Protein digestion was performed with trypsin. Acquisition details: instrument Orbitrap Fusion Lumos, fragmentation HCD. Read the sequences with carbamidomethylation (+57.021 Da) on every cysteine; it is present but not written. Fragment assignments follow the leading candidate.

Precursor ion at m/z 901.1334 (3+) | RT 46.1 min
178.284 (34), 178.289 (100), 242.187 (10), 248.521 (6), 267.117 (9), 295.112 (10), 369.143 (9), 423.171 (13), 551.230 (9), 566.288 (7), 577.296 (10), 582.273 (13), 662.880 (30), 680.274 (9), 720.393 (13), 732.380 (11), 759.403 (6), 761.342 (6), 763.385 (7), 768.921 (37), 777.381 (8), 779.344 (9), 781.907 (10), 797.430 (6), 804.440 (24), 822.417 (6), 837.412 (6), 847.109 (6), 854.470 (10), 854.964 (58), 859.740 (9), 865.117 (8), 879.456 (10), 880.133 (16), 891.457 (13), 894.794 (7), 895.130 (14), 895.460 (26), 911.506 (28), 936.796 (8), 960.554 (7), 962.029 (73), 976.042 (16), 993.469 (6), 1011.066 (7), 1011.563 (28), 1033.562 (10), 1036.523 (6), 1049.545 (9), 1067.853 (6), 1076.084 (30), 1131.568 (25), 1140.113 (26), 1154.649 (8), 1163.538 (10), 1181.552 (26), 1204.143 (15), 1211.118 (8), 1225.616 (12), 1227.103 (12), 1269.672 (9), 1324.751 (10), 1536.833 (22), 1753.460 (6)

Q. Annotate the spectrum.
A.
y10: 1154.649
y12 +GL: 1324.751
y12 2+: 662.880
y13 2+ +N[Deamidated]: 720.393
y14 +P: 1536.833
y14 2+: 768.921
y15 2+ +A: 804.440
y16 2+ +T: 854.964
y17 2+ +I: 911.506
y18 2+ +T: 962.029
y19 2+ +V: 1011.563
y20 2+ +E: 1076.084
y21 2+ +Q: 1140.113
y22 2+ +Q: 1204.143
b2 +M[Oxidation]F: 295.112
b3 +Q: 423.171
b4 +Q: 551.230
b5 +E: 680.274
b6 +V: 779.344
b8 +TI: 993.469
a2: 267.117
precursor-H2O 3+: 895.130
precursor-NH3 3+: 895.460

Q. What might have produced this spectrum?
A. M[Oxidation]FQQEVTITAPN[Deamidated]GLHTRPAAQFVK (high, 99%)

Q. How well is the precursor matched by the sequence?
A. The calculated m/z comes out at 901.1304, for an error of +3.3 ppm.